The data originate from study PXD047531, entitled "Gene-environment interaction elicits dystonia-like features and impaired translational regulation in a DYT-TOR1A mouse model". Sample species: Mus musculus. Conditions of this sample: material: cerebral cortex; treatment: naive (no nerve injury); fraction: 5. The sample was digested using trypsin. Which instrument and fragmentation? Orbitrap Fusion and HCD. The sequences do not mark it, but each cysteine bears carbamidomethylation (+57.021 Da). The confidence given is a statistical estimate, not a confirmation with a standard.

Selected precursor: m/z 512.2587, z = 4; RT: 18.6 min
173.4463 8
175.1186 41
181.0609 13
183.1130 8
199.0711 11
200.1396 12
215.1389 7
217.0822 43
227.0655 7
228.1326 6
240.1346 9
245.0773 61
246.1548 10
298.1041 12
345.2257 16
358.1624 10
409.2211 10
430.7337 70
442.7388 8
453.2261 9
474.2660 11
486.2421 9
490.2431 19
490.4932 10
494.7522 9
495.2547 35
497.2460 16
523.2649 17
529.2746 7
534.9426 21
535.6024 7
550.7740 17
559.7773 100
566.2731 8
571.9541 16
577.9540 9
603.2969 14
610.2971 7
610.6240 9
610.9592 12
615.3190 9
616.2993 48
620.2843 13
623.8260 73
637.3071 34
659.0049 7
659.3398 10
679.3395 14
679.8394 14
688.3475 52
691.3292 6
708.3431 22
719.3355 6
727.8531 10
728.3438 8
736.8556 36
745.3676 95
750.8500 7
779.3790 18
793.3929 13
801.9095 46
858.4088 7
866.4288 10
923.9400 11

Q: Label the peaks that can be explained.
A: 175.1186: y(1) +R | 345.2257: y(3) +AV | 474.2660: y(4) +E | 430.7337: y(7)^2 +TRE | 495.2547: y(8)^2 +E | 559.7773: y(9)^2 +E | 623.8260: y(10)^2 +K | 688.3475: y(11)^2 +E | 745.3676: y(12)^2 +N | 497.2460: y(12)^3 | 801.9095: y(13)^2 +L | 534.9426: y(13)^3 | 866.4288: y(14)^2 +E | 577.9540: y(14)^3 | 923.9400: y(15)^2 +D | 616.2993: y(15)^3 | 659.0049: y(16)^3 +K | 200.1396: b(2) +AK | 550.7740: y(9)-18^2 | 615.3190: y(10)-17^2 | 679.3395: y(11)-18^2 | 679.8394: y(11)-17^2 | 736.8556: y(12)-17^2 | 793.3929: y(13)-17^2 | 183.1130: b(2)-17 | 228.1326: int LN | 358.1624: int DEL | 659.3398: y(16)^3 13C

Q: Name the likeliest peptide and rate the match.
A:
#1 AKDELNEKEETREEAVR (confident, 99%)
Likely also present: EDAANNYAR [z=2] - 245.0773: b(2) | 246.1548: y(2) | 409.2211: y(3) | 523.2649: y(4) | 637.3071: y(5) | 708.3431: y(6) | 779.3790: y(7)